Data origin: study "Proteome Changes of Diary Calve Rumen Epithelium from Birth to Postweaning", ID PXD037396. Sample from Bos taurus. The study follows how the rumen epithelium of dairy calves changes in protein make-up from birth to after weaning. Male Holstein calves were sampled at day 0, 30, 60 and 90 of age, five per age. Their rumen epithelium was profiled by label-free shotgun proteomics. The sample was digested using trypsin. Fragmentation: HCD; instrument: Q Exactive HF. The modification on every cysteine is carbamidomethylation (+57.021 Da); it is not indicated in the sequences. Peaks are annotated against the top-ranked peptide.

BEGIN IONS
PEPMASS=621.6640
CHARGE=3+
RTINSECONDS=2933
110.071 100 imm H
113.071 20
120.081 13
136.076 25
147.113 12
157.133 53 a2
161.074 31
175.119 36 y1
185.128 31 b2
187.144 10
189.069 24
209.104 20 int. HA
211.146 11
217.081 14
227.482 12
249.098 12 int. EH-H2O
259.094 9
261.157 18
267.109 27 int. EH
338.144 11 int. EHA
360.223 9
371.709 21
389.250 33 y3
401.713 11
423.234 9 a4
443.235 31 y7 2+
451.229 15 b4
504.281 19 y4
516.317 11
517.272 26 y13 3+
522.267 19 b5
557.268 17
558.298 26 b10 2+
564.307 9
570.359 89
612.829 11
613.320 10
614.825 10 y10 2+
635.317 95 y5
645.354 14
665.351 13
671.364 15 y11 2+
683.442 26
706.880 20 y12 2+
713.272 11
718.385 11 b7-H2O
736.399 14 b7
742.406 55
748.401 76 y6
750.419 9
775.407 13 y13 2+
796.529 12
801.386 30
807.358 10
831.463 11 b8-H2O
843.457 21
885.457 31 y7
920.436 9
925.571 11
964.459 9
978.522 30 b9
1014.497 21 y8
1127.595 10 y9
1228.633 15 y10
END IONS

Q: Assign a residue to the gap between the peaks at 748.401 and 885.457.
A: The step is 137.056; histidine (H) has residue mass 137.059 and matches it.

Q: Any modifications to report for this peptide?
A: No modification to report.

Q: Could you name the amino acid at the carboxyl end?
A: Arginine (R)

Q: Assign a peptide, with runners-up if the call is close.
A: ALEHALTLEHIMDLTR
P(correct): 99%
Looks chimeric with: GMEELIPLVNK, 2+, precursor 621.84. Ions: 147.11 -> y1, 189.07 -> b2, 261.16 -> y2, 360.22 -> y3, 570.36 -> y5, 683.44 -> y6, 796.53 -> y7, 925.57 -> y8